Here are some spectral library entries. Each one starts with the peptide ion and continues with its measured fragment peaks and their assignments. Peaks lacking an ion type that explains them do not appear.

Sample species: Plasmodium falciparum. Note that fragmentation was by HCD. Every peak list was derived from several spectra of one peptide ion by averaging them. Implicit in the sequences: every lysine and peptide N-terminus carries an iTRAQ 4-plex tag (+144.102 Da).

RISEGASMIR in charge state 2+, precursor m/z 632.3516
145.108 19 intact tag
175.119 67 y1+
271.177 14 y2-NH3+
288.203 8 y2+
301.211 5 b1+
414.229 6 b7-H2O++
423.234 20 b7++
479.750 5 b8-H2O++
488.756 6 b8++
623.345 28 precursor-H2O++
623.841 100 precursor-NH3++
630.371 10 b4+
634.334 20 y6+
758.428 6 b6+
763.377 6 y7+
817.470 5 a7+
827.451 9 b7-H2O+
828.444 7 b7-H2O+ 13C
845.461 15 b7+
850.409 20 y8+
948.506 15 a8+
959.480 5 b8-NH3+
963.494 41 y9+
976.502 26 b8+
1061.589 19 a9+
1089.590 13 b9+
P(correct): 0.99

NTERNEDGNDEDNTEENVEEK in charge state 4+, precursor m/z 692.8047
102.054 17 E immonium
291.212 19 y1+
420.257 37 y2+
549.297 100 y3+
648.361 21 y4+
688.559 10 precursor-NH3++++
762.404 19 y5+
767.303 21 b12++
767.808 33 b12++ 13C
824.339 14 b13++
865.854 13 b14-H2O++
866.337 20 b14-NH3++
874.870 21 b14++
891.449 24 y6+
939.377 32 b15++
995.401 12 b16-NH3++
1003.451 18 b7+
1052.414 13 b17-NH3++
1052.903 11 b17-NH3++ 13C
1060.913 41 b17++
P(correct): 0.99

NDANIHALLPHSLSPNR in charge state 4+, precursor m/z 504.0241
110.071 47 H immonium
145.108 15 intact tag
175.119 18 y1+
185.129 14 internal-AL
207.124 12 internal-PH-CO
209.104 11 internal-HA
212.103 6 internal-PN
235.119 35 internal-PH
259.153 5 b1+
322.188 9 internal-IHA
369.189 14 y3-NH3+
374.180 18 b2+
386.215 22 y3+
396.711 7 y7-H2O++
405.205 64 b6++
435.272 6 internal-IHAL
440.724 81 b7++
445.216 10 b3+
447.914 12 y12+++
454.242 11 y8++
456.220 5 y4-NH3+
473.247 52 y4+
497.266 53 b8++
499.522 11 precursor-H2O++++
499.774 15 precursor-H2O++++ 13C
531.264 5 a4+
553.809 32 b9++
559.260 97 b4+
586.332 46 y5+
602.841 8 y11++
644.352 15 a5+
655.354 18 y6-H2O+
672.344 63 b5+
673.362 100 y6+
792.411 5 y7-H2O+
810.422 12 y7+
889.463 8 y8-H2O+
907.476 26 y8+
P(correct): 0.99